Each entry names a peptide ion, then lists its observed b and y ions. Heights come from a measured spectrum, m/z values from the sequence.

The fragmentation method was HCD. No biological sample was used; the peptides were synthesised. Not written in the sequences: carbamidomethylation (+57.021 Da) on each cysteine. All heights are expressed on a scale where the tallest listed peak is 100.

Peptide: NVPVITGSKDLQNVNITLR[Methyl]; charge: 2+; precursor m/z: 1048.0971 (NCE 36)
[189.135, 25] "y1"
[214.119, 32] "b2"
[302.219, 6] "y2"
[311.171, 20] "b3"
[403.266, 14] "y3"
[410.240, 5] "b4"
[630.393, 17] "y5"
[664.388, 4] "y11^2+"
[729.462, 5] "y6"
[736.415, 11] "y13^2+"
[786.939, 21] "y14^2+"
[843.505, 43] "y7"
[941.541, 100] "y17^2+"
[971.563, 30] "y8"
[1084.647, 53] "y9"
[1199.674, 59] "y10"
[1327.769, 18] "y11"
[1414.801, 20] "y12"
[1471.823, 46] "y13"
[1572.870, 50] "y14"
[1685.954, 14] "y15"
[1785.023, 4] "y16"
[1882.076, 11] "y17"

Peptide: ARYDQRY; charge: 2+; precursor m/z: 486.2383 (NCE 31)
[182.081, 5] "y1"
[228.146, 8] "b2"
[338.182, 2] "y2"
[391.209, 2] "b3"
[395.701, 9] "b6^2+"
[450.720, 1] "y6^2+"
[466.241, 77] "y3"
[506.236, 100] "b4"
[581.268, 10] "y4"
[634.294, 8] "b5"
[744.331, 20] "y5"

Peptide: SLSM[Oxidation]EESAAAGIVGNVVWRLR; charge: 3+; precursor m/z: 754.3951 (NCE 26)
[175.119, 2] "y1"
[201.123, 26] "b2"
[288.155, 8] "b3"
[288.203, 1] "y2"
[435.191, 5] "b4"
[500.296, 3] "y8^2+"
[564.233, 4] "b5"
[634.883, 11] "y11^2+"
[670.401, 13] "y12^2+"
[693.276, 4] "b6"
[705.920, 25] "y13^2+"
[741.439, 26] "y14^2+"
[784.955, 69] "y15^2+"
[849.476, 69] "y16^2+"
[913.997, 100] "y17^2+"
[987.515, 24] "y18^2+"
[1031.031, 65] "y19^2+"

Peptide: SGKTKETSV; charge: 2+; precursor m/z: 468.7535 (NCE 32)
[118.086, 62] "y1"
[145.061, 23] "b2"
[205.118, 90] "y2"
[273.156, 21] "b3"
[366.698, 27] "b7^2+"
[374.203, 33] "b4"
[396.727, 29] "y7^2+"
[410.214, 42] "b8^2+"
[425.237, 33] "y8^2+"
[563.304, 21] "y5"
[631.341, 27] "b6"
[664.351, 100] "y6"
[732.389, 42] "b7"
[792.446, 24] "y7"
[819.421, 26] "b8"

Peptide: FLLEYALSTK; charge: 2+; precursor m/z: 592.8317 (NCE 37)
[147.113, 15] "y1"
[248.160, 26] "y2"
[261.160, 100] "b2"
[335.193, 80] "y3"
[374.244, 6] "b3"
[448.277, 43] "y4"
[503.286, 2] "b4"
[519.314, 38] "y5"
[682.377, 63] "y6"
[811.420, 55] "y7"
[924.504, 76] "y8"
[1037.588, 9] "y9"

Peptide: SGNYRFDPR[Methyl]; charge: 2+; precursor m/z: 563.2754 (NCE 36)
[189.135, 18] "y1"
[259.104, 3] "b3"
[286.187, 100] "y2"
[422.167, 1] "b4"
[578.268, 5] "b5"
[725.337, 1] "b6"
[840.363, 67] "b7"